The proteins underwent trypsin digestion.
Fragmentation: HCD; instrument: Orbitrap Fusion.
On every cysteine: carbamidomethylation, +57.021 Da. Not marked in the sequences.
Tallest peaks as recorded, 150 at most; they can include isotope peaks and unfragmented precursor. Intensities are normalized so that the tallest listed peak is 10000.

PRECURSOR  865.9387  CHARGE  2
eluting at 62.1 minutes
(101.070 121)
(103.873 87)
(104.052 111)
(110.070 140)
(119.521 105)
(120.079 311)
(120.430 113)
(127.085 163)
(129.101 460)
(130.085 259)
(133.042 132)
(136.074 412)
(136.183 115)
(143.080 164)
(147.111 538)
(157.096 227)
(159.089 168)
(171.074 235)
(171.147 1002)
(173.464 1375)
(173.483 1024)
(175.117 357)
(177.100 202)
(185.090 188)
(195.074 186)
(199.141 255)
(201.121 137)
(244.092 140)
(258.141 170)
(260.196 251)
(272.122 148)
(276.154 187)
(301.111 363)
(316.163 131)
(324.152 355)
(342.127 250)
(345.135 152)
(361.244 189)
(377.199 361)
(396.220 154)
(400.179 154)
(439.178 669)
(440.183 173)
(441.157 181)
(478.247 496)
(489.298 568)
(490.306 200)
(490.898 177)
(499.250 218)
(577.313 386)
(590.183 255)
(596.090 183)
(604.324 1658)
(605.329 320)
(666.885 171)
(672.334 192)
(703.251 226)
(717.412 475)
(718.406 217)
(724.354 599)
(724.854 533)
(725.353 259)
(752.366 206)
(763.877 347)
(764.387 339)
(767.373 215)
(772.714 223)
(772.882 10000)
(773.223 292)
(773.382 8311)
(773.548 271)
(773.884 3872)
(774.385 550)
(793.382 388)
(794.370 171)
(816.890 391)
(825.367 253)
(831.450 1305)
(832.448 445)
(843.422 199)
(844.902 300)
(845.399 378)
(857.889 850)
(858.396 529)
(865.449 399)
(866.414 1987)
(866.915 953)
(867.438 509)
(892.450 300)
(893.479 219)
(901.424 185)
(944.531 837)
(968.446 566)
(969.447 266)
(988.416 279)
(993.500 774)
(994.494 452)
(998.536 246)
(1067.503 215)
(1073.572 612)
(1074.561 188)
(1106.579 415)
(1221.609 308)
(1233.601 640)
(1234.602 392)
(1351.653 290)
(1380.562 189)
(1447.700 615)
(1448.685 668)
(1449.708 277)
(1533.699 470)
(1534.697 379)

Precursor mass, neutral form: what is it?
1729.863 Da; that is (m/z − 1.00728) times 2.

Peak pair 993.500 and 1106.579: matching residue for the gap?
The observed gap, 113.079, agrees with the residue mass of leucine or isoleucine (L/I), 113.084.

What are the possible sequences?
VSPPEDLTVTDVTTEK (confident)

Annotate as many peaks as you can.
y1-H2O	129.101
y1-NH3	130.085
y1	147.111
y2-H2O	258.141
y2	276.154
int(PPE)	324.152
int(PED)	342.127
y3	377.199
int(PPED)	439.178
int(PPED) isotope	440.183
y4	478.247
y5	577.313
y13^2+	724.354
y13^2+ isotope	724.854
y13^2+ 2nd isotope	725.353
y14-H2O^2+	763.877
y14^2+	772.882
y14^2+ isotope	773.382
y14^2+ 2nd isotope	773.884
y14^2+ 3rd isotope	774.385
y7	793.382
y8	892.450
y9	993.500
y10	1106.579
y11	1221.609
y13	1447.700